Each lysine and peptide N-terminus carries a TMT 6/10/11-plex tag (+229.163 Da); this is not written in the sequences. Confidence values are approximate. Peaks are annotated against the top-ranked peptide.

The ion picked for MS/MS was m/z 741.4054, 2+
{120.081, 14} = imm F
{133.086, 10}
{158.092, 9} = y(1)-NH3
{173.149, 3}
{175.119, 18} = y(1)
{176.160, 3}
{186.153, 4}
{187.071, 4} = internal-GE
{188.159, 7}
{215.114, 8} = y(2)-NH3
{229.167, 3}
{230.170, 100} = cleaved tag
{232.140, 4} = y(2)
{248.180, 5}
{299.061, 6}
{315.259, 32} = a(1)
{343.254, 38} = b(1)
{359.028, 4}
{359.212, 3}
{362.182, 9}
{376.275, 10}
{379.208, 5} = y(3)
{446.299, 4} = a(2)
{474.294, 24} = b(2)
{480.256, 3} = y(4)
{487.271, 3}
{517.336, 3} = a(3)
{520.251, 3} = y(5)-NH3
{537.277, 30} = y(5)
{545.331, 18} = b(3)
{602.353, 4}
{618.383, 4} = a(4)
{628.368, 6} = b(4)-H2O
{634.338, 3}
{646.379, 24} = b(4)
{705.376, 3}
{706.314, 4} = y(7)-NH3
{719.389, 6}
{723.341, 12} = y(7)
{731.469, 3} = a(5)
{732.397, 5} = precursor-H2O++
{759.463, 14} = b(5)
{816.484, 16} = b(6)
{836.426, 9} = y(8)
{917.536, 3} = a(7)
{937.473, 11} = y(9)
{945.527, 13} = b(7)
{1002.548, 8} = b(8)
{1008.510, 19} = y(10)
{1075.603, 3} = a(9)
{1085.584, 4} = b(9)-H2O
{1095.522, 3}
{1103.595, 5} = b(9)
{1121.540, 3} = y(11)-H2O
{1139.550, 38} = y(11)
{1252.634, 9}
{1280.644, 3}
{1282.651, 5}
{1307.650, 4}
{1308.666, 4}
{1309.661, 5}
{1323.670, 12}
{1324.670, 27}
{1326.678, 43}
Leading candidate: IMATLGEGTFGR (prob. 99%)
Elemental formula: C62[13C]4H109N16[15N]O19S
Precursor mass error: +3.5 ppm
Matched intensity: 72%
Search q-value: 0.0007
Measured neutral mass: 1480.796 Da

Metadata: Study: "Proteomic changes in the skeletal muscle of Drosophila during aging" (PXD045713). The material is from Drosophila melanogaster. The sample: run type: fraction series; strain: w1118; material: thorax (skeletal muscle), male; mixed conditions: age 1 week and 8 weeks; fraction: 7. Proteins were proteolysed with trypsin. Setup: Orbitrap Fusion, HCD.